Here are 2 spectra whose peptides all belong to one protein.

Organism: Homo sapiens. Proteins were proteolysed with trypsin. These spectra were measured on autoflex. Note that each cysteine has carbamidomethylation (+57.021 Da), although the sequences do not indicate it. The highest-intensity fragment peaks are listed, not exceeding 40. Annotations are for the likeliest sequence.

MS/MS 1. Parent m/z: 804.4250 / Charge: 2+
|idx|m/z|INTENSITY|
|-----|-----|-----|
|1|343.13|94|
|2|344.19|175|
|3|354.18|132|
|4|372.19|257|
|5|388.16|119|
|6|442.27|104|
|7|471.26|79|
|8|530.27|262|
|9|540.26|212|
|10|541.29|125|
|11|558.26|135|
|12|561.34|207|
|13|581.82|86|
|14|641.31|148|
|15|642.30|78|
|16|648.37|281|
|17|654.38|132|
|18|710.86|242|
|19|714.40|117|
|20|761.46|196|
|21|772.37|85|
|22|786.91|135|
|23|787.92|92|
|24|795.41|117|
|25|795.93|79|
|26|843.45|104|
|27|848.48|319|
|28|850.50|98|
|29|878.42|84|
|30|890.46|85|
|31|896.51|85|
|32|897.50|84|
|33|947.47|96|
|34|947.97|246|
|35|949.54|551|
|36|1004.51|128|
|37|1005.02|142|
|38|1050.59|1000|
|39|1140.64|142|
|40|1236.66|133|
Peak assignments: y5 (561.34) | y6 (648.37) | y7 (761.46) | y8 (848.48) | y9 (949.54) | y10 (1050.59) | y11 (1236.66) | b4 (372.19) | b5 (558.26) | y13-NH3++ (710.86) | b4-H2O (354.18) | b5-H2O (540.26) | b6-H2O (641.31) | a4 (344.19) | a5 (530.27) | precursor-H2O++ (795.41) | internal-NSW (388.16)
Proposed peptides: {"AVNSWTTSISGMLLK": "very strong"}

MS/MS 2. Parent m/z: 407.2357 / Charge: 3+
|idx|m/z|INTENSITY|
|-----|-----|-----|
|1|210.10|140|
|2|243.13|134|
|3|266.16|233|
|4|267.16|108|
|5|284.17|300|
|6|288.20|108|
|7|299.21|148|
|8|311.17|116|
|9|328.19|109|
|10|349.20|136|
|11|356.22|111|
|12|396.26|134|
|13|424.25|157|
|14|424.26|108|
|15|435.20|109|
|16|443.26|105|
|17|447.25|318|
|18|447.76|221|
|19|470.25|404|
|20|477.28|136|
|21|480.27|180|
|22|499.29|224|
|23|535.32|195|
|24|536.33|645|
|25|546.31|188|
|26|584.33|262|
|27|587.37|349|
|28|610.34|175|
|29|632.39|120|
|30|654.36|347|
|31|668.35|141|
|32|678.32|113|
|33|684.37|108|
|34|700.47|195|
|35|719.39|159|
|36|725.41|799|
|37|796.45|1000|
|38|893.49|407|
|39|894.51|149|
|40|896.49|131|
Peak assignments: y2 (284.17) | y3 (470.25) | y5 (654.36) | y6 (725.41) | y7 (796.45) | y8 (893.49) | y8++ (447.25) | b5 (424.25) | y2-H2O (266.16) | b6-H2O (477.28) | a5 (396.26) | internal-PAAA (311.17)
Proposed peptides: {"AAALPAAALWHK": "very strong"}

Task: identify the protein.
Antigen peptide transporter 1 (TAP1, Q03518).

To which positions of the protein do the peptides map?
AAALPAAALWHK (145-156), AVNSWTTSISGMLLK (409-423).

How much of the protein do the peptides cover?
27 of the 748 residues, or 4%.